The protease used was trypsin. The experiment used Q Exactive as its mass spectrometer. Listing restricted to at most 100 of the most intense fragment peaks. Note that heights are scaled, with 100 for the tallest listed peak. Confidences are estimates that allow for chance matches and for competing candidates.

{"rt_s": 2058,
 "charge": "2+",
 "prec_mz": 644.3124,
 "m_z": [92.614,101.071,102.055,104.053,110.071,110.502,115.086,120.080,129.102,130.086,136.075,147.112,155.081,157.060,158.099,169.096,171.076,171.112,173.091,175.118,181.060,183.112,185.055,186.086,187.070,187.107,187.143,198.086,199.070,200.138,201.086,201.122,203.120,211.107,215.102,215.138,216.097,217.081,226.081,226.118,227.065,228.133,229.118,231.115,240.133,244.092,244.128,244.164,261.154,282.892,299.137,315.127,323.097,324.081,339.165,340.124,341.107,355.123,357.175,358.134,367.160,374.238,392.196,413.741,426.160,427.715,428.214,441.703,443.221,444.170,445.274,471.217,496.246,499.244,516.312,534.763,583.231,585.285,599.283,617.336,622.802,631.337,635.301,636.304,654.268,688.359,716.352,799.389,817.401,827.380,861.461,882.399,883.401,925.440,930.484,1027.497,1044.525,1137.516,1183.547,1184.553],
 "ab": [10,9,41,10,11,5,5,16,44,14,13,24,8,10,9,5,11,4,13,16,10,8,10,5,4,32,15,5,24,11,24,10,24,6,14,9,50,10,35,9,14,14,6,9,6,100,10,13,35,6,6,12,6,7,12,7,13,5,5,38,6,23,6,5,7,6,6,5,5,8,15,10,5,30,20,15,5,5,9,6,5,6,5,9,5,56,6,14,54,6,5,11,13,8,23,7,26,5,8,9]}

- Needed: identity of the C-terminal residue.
  That is lysine (K).

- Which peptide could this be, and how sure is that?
    NENLEGDAALNK | 0.99

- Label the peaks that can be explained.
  [(244.092, "b2"), (688.359, "y7"), (817.401, "y8"), (216.097, "a2"), (129.102, "y1-H2O"), (102.055, "imm(E)"), (358.134, "b3"), (226.081, "b2-H2O"), (261.154, "y2"), (1044.525, "y10"), (147.112, "y1"), (374.238, "y3"), (930.484, "y9"), (516.312, "y5"), (445.274, "y4"), (799.389, "y8-H2O"), (228.133, "int NL"), (227.065, "b2-NH3"), (130.086, "y1-NH3"), (341.107, "b3-NH3"), (315.127, "int GDAA"), (339.165, "int ENL-H2O"), (200.138, "int NL-CO"), (244.128, "y2-NH3"), (471.217, "b4"), (1027.497, "y10-NH3"), (340.124, "b3-H2O"), (631.337, "y6"), (357.175, "int ENL"), (583.231, "b5-NH3"), (443.221, "a4"), (635.301, "precursor-H2O^2"), (187.070, "int EG")]

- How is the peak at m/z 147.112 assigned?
  The ion observed at m/z 147.112 is y1. It represents the last residue (K), charge 1+.

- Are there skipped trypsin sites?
  No.